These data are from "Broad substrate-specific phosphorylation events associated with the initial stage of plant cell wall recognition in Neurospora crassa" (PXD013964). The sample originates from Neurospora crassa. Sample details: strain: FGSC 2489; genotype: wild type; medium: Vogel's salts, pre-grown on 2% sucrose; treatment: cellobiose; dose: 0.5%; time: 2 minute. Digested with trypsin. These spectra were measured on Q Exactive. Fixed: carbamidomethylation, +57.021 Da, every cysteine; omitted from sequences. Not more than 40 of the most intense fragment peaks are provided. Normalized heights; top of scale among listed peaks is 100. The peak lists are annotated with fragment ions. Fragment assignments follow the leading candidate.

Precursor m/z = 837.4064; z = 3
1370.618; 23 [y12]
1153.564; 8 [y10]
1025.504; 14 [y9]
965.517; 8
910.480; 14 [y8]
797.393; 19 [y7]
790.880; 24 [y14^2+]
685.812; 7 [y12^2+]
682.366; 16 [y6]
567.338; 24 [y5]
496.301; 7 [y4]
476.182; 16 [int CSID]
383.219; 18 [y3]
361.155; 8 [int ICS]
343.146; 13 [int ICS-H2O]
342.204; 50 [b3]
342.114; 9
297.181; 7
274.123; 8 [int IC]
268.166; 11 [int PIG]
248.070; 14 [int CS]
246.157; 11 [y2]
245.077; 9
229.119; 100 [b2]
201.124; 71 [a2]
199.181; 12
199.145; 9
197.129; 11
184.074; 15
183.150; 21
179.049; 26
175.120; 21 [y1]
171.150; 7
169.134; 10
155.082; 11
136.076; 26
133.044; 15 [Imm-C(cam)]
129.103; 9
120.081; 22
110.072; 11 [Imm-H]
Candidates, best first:
1. DLLICSIDPIGCQDIDDALHAR (almost certain, 99%)
Modified residues: only the fixed ones
Elemental formula: C105H172N30O37S2
Monoisotopic mass: 2509.1941 Da
Backbone bonds with an ion: 14 of 21
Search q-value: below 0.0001
Protein's organism: Neurospora crassa
Stretches of unproven order: D1-L2, I4-D8, P9-I10, G11-C12